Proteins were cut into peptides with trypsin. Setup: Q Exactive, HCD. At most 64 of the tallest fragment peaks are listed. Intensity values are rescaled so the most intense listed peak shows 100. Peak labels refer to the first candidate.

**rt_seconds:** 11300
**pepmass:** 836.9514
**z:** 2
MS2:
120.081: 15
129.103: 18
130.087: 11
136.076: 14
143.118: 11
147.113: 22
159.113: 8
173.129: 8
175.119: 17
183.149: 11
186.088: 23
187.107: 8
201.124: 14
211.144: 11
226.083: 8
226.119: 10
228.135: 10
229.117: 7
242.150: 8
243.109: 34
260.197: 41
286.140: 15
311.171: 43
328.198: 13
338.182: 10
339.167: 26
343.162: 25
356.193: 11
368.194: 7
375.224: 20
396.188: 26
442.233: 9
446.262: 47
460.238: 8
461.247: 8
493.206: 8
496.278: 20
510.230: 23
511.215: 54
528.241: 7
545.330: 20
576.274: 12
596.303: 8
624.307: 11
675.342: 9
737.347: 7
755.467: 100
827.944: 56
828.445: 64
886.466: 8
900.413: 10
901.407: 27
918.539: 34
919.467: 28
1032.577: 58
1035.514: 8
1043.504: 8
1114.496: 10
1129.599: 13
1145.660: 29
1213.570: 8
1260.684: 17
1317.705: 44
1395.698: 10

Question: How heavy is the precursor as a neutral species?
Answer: Neutral mass: 1671.888 Da; formula: (m/z − 1.00728) × 2.

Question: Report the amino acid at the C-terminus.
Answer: The residue is lysine (K).

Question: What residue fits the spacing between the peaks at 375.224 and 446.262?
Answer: A residue mass of 71.037, that of alanine (A), matches the observed gap of 71.038.

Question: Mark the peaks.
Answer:
ion	m/z
y1+	147.113
y2+	260.197
y3+	375.224
y4+	446.262
y5+	545.330
y7+	755.467
y8+	918.539
y9+	1032.577
y10+	1145.660
y11+	1260.684
y12+	1317.705
b2+	186.088
b3+	243.109
b4+	356.193
b6+	528.241
y1-H2O+	129.103
y1-NH3+	130.087
b3-NH3+	226.083
b4-H2O+	338.182
b4-NH3+	339.167
b5-NH3+	396.188
b6-H2O+	510.230
b6-NH3+	511.215
b9-NH3+	901.407
b14-H2O+	1395.698
a4+	328.198
prec-H2O++	827.944
int(PL-CO)	183.149
int(DI-CO)	201.124
int(PL)	211.144
int(IN)	228.135
int(DI)	229.117
int(LGD)	286.140
int(DIN)	343.162
int(PLVAD)	496.278
Imm-Y	136.076
prec-H2O++ isotope	828.445

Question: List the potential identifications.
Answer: QGGLGDINYPLVADLK, probability 99%

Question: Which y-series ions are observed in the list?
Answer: y1, y2, y3, y4, y5, y7, y8, y9, y10, y11 and y12.